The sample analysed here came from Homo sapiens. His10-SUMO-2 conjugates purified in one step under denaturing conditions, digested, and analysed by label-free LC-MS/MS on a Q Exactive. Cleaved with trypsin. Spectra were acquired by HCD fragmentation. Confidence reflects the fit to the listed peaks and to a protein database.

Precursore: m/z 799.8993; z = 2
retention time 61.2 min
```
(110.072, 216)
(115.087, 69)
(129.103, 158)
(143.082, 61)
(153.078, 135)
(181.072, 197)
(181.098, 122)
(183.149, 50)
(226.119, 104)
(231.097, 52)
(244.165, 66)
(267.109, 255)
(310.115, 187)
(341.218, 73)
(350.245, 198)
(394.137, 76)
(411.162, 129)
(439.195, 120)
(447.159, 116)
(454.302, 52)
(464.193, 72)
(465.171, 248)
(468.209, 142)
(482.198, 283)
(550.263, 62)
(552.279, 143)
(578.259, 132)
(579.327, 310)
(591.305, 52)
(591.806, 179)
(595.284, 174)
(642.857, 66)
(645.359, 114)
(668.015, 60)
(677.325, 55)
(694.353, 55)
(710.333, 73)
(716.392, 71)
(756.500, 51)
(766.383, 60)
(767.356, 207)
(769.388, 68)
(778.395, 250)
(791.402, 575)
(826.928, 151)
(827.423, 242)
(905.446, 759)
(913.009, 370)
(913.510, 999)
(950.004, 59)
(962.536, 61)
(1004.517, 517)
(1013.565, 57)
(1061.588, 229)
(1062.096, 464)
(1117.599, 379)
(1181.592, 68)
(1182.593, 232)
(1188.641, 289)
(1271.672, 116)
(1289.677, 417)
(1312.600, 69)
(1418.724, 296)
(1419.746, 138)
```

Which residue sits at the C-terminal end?
That is arginine (R).

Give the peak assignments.
m/z 579.327: y5
m/z 791.402: y7
m/z 1004.517: y9
m/z 1117.599: y10
m/z 1188.641: y11
m/z 1289.677: y12
m/z 1418.724: y13
m/z 181.072: b1
m/z 310.115: b2
m/z 411.162: b3
m/z 482.198: b4
m/z 595.284: b5
m/z 694.353: b6
m/z 905.446: b8
m/z 677.325: y6-NH3
m/z 1271.672: y12-H2O
m/z 464.193: b4-H2O
m/z 153.078: a1
m/z 231.097: int(ET)
m/z 110.072: H immonium

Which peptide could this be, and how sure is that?
(+43.01)-HETALVNPDSFGIR, 0.99

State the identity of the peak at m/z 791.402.
The peak at m/z 791.402 is y7: the last 7 residues (PDSFGIR), charge 1+.

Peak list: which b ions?
b1, b2, b3, b4, b5, b6 and b8.